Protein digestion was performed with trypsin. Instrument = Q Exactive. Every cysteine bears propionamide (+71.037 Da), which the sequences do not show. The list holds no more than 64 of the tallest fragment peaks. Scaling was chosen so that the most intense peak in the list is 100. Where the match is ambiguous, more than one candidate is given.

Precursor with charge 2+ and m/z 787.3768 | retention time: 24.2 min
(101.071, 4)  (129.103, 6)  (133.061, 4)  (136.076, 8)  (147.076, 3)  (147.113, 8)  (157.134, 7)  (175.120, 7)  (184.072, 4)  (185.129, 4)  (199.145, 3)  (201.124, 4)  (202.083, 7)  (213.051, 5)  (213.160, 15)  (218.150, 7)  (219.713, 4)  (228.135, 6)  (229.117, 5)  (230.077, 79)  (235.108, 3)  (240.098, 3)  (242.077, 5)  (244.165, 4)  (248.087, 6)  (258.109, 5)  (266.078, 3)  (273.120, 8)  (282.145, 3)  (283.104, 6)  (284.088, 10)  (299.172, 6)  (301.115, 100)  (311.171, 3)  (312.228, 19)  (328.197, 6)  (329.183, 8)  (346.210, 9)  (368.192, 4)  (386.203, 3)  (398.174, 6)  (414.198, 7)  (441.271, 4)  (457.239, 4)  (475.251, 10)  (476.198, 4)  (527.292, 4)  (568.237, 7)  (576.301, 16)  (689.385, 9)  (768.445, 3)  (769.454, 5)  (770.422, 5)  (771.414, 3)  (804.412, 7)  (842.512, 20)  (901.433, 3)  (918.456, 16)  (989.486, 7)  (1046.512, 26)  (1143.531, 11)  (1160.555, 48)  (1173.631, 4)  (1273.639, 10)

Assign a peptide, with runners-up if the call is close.
NDAINGANDLTEQAK (0.99)

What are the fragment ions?
b3 = 301.115, b2 = 230.077, y11 = 1160.555, y10 = 1046.512, y5 = 576.301, y8 = 918.456, y11-NH3 = 1143.531, y4 = 475.251, b3-NH3 = 284.088, y12 = 1273.639, y6 = 689.385, y3 = 346.210, y3-NH3 = 329.183, a3 = 273.120, y1 = 147.113, y9 = 989.486, y2 = 218.150, int(AI-CO) = 157.134, y7 = 804.412, a2 = 202.083, b4 = 414.198, b6-NH3 = 568.237, y1-H2O = 129.103, y3-H2O = 328.197, int(IN) = 228.135, b3-H2O = 283.104, int(AIN) = 299.172, int(EQ) = 258.109, b2-NH3 = 213.051, int(DL) = 229.117, y4-H2O = 457.239, y2-NH3 = 201.124, imm Q = 101.071, int(AI) = 185.129, a4 = 386.203, int(EQ-H2O) = 240.098, y8-NH3 = 901.433

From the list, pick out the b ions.
b2, b3 and b4.

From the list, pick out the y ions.
y1, y2, y3, y4, y5, y6, y7, y8, y9, y10, y11 and y12.

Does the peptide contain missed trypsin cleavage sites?
No missed sites.